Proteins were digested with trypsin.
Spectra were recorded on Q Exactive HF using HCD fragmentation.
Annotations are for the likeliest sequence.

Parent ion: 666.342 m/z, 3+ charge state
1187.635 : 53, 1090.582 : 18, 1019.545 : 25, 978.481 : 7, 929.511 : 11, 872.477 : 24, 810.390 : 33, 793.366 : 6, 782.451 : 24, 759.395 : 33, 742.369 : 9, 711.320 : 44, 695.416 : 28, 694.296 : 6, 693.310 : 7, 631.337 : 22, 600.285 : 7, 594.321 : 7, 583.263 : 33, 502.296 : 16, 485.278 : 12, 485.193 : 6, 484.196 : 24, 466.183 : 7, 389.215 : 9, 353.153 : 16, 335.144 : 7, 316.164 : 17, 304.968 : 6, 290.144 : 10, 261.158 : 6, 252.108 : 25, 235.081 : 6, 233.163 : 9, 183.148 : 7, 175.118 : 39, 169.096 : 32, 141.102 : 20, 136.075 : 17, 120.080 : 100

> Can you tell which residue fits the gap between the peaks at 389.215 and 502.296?
Measured gap 113.081 versus residue mass 113.084: a match to leucine or isoleucine (L/I).

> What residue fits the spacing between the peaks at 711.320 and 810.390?
The gap is 99.070, which matches valine (V), residue mass 99.068.

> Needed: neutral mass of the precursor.
1996.004 Da, found by subtracting 1.00728 from the m/z and multiplying the difference by 3.

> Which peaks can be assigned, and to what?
{"120.080": "immonium F", "141.102": "internal PA-CO", "169.096": "internal PA", "175.118": "y1", "233.163": "internal FL-CO", "235.081": "b2-NH3", "252.108": "b2", "261.158": "internal FL", "290.144": "y2", "316.164": "internal PAF", "335.144": "b3-H2O", "353.153": "b3", "389.215": "y3", "466.183": "b4-H2O", "484.196": "b4", "502.296": "y4", "583.263": "b5", "594.321": "y10^2", "631.337": "y5", "693.310": "b6-H2O", "694.296": "b6-NH3", "711.320": "b6", "742.369": "y6-NH3", "759.395": "y6", "793.366": "b7-NH3", "810.390": "b7", "872.477": "y7", "978.481": "b9", "1019.545": "y8", "1090.582": "y9", "1187.635": "y10"}

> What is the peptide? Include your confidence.
NHTMVQVPAFLQELVDR - 99%
Looks chimeric with: ATENDIYNFFSPLNPVR, charge 3, m/z 666.33; its peaks: y4 485.278, y6 695.416, y7 782.451, y8 929.511